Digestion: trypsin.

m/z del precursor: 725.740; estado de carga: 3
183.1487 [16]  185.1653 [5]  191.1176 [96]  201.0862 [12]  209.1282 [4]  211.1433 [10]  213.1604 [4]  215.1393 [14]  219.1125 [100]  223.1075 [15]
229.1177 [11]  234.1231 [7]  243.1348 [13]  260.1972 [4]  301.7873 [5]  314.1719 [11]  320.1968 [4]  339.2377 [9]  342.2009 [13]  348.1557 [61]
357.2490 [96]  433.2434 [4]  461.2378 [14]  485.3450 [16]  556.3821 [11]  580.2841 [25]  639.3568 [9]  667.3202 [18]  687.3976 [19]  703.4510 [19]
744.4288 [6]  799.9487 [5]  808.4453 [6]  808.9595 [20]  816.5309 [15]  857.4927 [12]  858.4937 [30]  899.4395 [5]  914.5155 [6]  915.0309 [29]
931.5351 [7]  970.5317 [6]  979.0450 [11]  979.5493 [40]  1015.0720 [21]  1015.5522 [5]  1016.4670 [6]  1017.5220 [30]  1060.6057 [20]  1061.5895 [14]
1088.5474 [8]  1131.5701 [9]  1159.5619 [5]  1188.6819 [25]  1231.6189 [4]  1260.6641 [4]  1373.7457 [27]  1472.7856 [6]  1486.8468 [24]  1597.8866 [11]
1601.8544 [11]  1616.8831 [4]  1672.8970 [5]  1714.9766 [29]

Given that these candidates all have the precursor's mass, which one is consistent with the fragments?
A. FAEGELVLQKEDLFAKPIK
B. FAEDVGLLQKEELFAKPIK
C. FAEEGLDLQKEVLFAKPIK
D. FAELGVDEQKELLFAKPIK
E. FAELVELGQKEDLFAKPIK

FAELVELGQKEDLFAKPIK, choice E.

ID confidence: confident, 99%
Peak labels: 183.15 [int PI-28]; 185.17 [int LV-28]; 191.12 [a2]; 201.09 [int AE]; 211.14 [int PI]; 213.16 [int LV]; 215.14 [int EL-28]; 219.11 [b2]; 229.12 [int VE]; 243.13 [int EL]; 260.20 [y2]; 314.17 [int AEL]; 339.24 [y3-18]; 342.20 [int ELV]; 348.16 [b3]; 357.25 [y3]; 433.24 [a4]; 461.24 [b4]; 485.35 [y4]; 556.38 [y5]; 687.40 [y12(2+)]; 703.45 [y6]; 799.95 [y14-17(2+)]; 808.45 [y14(2+)]; 816.53 [y7]; 914.52 [y16(2+)]; 970.53 [y17-17(2+)]; 979.05 [y17(2+)]; 1015.07 [b18(2+)]; 1060.61 [y9]; 1188.68 [y10]; 1472.79 [b13]; 1486.85 [y13]; 1597.89 [y14-18]; 1714.98 [y15]